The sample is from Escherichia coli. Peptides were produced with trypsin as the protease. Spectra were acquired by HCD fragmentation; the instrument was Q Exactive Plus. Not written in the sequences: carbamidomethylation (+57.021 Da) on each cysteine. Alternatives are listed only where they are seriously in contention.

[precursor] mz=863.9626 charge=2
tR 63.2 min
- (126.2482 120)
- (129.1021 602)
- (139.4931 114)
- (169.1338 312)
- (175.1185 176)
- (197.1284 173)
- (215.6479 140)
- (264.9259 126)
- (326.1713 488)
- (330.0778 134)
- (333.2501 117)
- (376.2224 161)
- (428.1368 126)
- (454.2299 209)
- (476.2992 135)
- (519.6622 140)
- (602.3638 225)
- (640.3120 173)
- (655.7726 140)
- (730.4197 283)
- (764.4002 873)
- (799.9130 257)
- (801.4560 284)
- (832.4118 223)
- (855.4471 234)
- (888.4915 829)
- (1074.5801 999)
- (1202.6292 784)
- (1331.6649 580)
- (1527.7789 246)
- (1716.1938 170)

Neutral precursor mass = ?
1725.911 Da, the result of (m/z minus 1.00728) times 2.

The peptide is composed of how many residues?
Its length is 17 residues.

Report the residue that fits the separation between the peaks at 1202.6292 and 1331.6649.
The match is glutamate (E): gap 129.0357, residue mass 129.0426.

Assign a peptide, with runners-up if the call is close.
{"KAPVEQWSAGATGLGVR": 0.99}

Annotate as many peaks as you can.
y1 at 175.1185, y6 at 602.3638, y8 at 730.4197, y9 at 801.4560, y10 at 888.4915, y11 at 1074.5801, y12 at 1202.6292, y13 at 1331.6649, y15 at 1527.7789, y15²⁺ at 764.4002, y16²⁺ at 799.9130, parent-NH3²⁺ at 855.4471, internal PV-CO at 169.1338, internal PV at 197.1284, internal PVE at 326.1713, internal PVEQ at 454.2299, internal PVEQW at 640.3120